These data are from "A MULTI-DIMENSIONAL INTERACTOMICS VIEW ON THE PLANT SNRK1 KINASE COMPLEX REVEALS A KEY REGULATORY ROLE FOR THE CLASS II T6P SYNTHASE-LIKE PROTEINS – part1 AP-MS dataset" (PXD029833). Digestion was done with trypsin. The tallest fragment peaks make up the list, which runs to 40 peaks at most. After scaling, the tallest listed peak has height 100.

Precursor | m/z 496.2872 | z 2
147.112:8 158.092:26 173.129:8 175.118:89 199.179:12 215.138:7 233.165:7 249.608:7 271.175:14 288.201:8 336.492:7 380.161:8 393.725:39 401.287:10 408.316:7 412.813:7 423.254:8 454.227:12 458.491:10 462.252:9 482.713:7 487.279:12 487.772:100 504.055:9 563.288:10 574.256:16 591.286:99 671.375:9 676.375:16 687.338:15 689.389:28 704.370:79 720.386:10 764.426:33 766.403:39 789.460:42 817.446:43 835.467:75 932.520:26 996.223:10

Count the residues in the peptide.
A total of 8 residues.

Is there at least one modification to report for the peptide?
Nope.

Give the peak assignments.
y1+ = 175.12, y2+ = 288.20, y3+ = 401.29, y6+ = 764.43, y7+ = 835.47, b5+ = 591.29, b6+ = 704.37, b7+ = 817.45, y1-NH3+ = 158.09, y2-NH3+ = 271.18, b5-NH3+ = 574.26, b6-NH3+ = 687.34, a5+ = 563.29, a6+ = 676.38, a7+ = 789.46, prec-H2O++ = 487.28, prec-NH3++ = 487.77

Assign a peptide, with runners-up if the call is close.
{"RASFELLR": "confident"}

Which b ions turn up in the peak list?
b5, b6 and b7.

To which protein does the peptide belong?
Chorismate synthase (CBE1, Q56YR0), residues 229 to 236; number of other genes with the same peptide: 4.

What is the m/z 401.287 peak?
Ion: y3+. m/z: 401.287. Corresponds to the last 3 residues (LLR), charge 1+.